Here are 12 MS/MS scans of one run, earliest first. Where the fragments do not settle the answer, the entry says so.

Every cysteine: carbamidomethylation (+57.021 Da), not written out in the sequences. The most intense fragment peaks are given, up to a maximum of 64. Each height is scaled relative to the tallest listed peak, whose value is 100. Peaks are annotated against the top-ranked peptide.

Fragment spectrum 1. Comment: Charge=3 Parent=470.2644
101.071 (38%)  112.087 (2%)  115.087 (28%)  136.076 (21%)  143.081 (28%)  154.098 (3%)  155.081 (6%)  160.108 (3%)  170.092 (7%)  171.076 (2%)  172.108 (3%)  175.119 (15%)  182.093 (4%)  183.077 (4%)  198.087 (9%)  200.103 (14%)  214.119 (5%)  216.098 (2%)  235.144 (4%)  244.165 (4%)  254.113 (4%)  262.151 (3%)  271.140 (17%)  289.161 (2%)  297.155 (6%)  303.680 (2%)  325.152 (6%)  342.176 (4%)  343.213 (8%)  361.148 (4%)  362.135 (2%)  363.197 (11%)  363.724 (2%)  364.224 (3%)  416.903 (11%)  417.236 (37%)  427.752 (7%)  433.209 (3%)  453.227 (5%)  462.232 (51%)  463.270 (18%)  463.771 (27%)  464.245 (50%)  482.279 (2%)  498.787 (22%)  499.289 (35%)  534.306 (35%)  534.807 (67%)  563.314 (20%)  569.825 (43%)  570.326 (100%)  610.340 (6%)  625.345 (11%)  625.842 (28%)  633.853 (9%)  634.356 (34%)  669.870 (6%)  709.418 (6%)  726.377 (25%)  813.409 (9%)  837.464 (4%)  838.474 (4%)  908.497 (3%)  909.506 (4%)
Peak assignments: no assignments
Putative IDs: none found

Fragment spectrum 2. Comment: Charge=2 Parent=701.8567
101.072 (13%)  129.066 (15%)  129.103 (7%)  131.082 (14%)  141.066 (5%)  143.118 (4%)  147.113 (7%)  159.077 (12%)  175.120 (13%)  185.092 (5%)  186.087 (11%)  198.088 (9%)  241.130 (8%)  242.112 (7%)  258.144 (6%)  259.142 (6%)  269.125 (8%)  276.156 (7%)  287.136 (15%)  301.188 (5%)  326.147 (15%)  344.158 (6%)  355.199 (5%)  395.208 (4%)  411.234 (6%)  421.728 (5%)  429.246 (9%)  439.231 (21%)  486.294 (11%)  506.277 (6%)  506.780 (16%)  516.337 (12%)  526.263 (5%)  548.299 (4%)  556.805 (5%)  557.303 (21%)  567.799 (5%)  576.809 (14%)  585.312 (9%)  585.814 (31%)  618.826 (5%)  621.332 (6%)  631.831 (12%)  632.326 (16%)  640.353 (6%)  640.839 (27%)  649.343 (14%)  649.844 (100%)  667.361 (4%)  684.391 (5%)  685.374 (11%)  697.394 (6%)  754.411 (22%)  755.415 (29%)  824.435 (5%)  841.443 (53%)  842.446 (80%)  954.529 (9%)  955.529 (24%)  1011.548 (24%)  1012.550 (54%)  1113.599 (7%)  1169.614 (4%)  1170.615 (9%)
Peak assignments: no assignments
Putative IDs: no peptide assigned

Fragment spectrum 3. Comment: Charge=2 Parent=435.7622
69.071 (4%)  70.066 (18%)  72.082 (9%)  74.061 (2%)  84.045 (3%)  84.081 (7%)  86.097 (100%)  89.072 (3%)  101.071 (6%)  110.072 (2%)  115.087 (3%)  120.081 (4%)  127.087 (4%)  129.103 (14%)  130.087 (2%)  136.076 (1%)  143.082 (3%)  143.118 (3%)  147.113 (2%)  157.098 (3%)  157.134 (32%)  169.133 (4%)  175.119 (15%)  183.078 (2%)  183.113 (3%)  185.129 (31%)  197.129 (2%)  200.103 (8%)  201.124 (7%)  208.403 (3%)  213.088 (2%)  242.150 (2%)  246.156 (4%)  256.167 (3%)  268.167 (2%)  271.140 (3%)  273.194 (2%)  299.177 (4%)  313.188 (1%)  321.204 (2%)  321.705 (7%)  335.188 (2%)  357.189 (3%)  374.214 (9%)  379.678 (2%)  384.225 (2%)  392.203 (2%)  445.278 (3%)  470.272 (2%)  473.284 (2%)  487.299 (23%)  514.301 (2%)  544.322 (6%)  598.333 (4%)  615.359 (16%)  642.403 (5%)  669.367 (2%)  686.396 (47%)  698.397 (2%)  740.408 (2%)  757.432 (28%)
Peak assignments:
ion	m/z
imm. Q-NH3	84.045
imm. L/I	86.097
imm. Q	101.071
internal AA-CO	115.087
internal AA	143.082
a2	157.134
y1	175.119
b2	185.129
internal AQ	200.103
internal QL	242.150
y2	246.156
b3	256.167
internal AAQ	271.140
internal AQL	313.188
y6-NH3(2+)	335.188
y3-NH3	357.189
y3	374.214
b4	384.225
y4-NH3	470.272
y4	487.299
y5-NH3	598.333
y5	615.359
y6-NH3	669.367
y6	686.396
y7-NH3	740.408
y7	757.432
Putative IDs:
1. IAAQLQAR - high, 99%
Precursor error: +1.8 ppm | Source protein: NAD(P)H-quinone oxidoreductase (VL15_25730, A0A0J5WET0)

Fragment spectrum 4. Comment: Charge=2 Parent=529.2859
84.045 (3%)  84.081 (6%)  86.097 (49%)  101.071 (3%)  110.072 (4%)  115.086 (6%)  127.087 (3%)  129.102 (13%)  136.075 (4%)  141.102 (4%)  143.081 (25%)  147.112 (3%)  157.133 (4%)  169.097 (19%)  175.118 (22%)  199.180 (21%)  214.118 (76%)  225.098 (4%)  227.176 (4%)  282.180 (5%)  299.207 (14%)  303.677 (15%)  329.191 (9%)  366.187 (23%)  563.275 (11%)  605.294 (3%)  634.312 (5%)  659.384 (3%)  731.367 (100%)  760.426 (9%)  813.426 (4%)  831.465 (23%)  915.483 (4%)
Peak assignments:
ion	m/z
imm. L/I	86.097
a2	115.086
internal PA-CO	141.102
b2	143.081
internal PA	169.097
y1	175.118
b3	214.118
internal ALP	282.180
y7(2+)	366.187
y5	563.275
y6	634.312
y7	731.367
y9	915.483
Putative IDs:
1. AAALPAATTDR - fairly high, 95%
Precursor error: +0.8 ppm

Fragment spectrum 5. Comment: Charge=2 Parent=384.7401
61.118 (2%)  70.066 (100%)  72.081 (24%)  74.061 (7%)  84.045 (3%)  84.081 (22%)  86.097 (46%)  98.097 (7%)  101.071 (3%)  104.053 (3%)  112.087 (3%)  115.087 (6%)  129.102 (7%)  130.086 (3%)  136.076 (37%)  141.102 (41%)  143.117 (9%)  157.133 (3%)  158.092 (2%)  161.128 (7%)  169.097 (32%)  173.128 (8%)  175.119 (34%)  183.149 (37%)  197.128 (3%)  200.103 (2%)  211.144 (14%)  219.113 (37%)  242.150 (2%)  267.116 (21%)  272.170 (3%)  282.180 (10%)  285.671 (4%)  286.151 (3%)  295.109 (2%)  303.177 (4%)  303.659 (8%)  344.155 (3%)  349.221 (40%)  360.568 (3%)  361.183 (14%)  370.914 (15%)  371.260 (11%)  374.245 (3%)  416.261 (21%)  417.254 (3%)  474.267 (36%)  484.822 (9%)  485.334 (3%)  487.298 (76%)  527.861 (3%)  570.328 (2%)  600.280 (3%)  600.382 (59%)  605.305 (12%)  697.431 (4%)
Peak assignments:
ion	m/z
imm. P	70.066
imm. Q-NH3	84.045
imm. L/I	86.097
imm. Q	101.071
imm. R-NH3	112.087
a2	141.102
y1-NH3	158.092
b2	169.097
y1	175.119
internal PL-CO	183.149
internal PL	211.144
internal LQ	242.150
b3	282.180
y2-NH3	286.151
y2	303.177
y6(2+)	349.221
y3	416.261
y4	487.298
y5	600.382
y6	697.431
Putative IDs:
1. APLALQR - fairly high, 95%
Precursor error: +0.4 ppm

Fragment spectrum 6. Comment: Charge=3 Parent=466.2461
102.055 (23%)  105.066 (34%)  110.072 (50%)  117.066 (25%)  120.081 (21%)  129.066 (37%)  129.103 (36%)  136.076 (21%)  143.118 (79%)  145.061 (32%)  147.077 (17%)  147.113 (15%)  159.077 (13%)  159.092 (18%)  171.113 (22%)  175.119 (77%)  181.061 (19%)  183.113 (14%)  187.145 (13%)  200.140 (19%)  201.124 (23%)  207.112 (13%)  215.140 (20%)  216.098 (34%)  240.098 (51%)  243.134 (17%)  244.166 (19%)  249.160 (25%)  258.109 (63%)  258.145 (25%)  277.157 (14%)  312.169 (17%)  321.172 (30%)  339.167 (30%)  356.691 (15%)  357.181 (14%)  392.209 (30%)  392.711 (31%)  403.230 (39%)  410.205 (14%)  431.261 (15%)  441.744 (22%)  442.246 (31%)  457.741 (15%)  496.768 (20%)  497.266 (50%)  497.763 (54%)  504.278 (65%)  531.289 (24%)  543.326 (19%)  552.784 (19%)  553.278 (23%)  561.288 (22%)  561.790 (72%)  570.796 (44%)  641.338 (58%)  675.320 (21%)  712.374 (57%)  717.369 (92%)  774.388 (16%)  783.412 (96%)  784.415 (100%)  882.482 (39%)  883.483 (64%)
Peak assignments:
ion	m/z
imm. E	102.055
imm. H	110.072
y1-H2O	129.103
y1	147.113
imm. W	159.092
internal GAE-H2O	240.098
internal GAE	258.109
y2-H2O	258.145
y6(2+)	392.209
y6(2+) isotope	392.711
y7(2+)	441.744
b10(2+)	561.288
y6	783.412
y7	882.482
Putative IDs:
1. KGAEEVWLHAEK - low, 55%

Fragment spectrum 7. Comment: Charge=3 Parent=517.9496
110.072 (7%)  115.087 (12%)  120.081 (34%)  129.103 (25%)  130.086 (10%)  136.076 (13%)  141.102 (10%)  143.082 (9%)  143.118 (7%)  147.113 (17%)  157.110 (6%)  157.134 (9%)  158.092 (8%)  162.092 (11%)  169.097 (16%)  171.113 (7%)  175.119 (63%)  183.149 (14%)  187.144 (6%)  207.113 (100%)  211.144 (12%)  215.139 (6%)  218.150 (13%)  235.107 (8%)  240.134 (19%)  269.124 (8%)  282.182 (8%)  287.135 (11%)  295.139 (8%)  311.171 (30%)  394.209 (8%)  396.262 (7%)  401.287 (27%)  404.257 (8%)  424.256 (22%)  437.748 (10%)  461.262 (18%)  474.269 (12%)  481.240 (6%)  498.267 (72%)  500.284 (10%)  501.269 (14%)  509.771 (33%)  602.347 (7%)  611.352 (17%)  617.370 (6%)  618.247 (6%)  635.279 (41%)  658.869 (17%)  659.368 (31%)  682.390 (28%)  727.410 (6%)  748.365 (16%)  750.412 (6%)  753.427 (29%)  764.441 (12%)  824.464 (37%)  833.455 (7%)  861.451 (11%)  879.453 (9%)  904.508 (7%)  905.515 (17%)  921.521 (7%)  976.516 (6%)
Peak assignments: no assignments
Putative IDs: none found

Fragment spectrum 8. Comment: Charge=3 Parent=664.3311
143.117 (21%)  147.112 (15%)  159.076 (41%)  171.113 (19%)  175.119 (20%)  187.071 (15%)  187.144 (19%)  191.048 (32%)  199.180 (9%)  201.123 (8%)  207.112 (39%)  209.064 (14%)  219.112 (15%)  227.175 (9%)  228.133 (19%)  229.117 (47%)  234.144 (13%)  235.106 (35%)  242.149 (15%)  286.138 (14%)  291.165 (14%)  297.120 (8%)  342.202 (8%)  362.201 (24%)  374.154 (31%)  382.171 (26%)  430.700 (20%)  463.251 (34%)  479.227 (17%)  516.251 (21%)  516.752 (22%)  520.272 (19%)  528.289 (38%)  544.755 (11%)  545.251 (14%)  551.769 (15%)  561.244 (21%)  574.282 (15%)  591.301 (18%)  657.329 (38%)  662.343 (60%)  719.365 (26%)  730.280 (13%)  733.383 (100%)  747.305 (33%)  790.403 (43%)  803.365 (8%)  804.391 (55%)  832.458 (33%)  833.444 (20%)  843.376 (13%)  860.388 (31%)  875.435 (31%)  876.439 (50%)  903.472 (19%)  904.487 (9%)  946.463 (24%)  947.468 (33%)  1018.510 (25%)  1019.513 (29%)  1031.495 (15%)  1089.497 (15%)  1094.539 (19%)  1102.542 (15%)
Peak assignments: no assignments
Putative IDs: no peptide assigned

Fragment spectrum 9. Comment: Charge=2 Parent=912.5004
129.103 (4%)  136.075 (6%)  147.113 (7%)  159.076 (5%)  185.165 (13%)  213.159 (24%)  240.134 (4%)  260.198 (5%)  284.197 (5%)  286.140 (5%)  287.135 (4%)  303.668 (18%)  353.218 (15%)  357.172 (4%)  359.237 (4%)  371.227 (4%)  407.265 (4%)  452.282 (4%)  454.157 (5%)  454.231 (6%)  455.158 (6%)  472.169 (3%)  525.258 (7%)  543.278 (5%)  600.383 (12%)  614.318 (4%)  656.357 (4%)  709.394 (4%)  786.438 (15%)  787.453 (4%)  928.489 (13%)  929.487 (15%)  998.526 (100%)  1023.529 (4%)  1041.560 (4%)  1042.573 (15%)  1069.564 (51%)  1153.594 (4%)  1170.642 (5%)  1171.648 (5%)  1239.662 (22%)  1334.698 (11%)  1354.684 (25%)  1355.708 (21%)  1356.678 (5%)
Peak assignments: no assignments
Putative IDs: no reliable match

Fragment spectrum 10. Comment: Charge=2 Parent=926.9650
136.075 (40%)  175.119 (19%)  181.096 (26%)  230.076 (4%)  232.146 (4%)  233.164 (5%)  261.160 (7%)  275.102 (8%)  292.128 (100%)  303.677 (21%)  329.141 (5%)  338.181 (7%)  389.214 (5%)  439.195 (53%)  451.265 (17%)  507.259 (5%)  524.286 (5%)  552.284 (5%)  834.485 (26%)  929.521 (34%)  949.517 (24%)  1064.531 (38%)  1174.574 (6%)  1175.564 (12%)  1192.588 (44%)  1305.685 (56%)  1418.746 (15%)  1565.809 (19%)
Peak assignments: no assignments
Putative IDs: no peptide assigned

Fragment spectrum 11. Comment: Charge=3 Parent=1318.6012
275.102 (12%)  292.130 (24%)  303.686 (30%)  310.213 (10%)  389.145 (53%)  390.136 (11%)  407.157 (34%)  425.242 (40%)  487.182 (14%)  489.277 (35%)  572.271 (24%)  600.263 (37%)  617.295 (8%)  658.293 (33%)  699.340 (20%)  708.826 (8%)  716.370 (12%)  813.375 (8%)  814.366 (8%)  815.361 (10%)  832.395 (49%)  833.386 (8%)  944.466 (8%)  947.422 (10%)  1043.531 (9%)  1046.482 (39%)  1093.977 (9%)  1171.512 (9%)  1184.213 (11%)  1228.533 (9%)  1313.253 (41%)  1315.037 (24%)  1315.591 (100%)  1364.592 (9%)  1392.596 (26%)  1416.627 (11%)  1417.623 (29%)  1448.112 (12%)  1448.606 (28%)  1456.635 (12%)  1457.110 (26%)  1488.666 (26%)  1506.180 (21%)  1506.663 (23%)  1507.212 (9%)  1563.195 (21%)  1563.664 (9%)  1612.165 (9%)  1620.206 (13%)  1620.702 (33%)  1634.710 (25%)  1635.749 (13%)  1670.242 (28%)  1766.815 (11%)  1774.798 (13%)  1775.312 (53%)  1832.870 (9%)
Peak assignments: no assignments
Putative IDs: unassigned

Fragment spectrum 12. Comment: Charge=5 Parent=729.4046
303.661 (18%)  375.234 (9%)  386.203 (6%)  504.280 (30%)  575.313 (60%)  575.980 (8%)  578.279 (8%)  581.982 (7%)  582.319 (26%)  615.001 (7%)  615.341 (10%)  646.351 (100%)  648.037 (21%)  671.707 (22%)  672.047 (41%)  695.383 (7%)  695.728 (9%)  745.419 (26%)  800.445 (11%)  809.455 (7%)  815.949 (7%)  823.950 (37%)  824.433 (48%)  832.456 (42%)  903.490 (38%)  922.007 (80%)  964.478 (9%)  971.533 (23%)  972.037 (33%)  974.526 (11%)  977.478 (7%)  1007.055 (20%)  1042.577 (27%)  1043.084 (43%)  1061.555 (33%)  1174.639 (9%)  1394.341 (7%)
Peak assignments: no assignments
Putative IDs: no reliable match

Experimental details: Material from Burkholderia sp. H5.7(2011) was analysed. Two Burkholderia strains isolated from uranium-contaminated soil were grown in microcosms with or without uranyl nitrate to study how they cope with uranium stress. Cell proteomes from treated and untreated cultures at day 1, the time of maximum uranium depletion, were compared by label-free shotgun proteomics alongside genome sequencing. Sample conditions: strain: SRS-46; genome: SAMN08567954; material: cells; treatment: untreated (no uranium); dose: 0 µM uranium; time: 1 day; medium: 4 M medium with 0.04% yeast extract. Protein cleavage by trypsin. Acquisition was done on Q Exactive.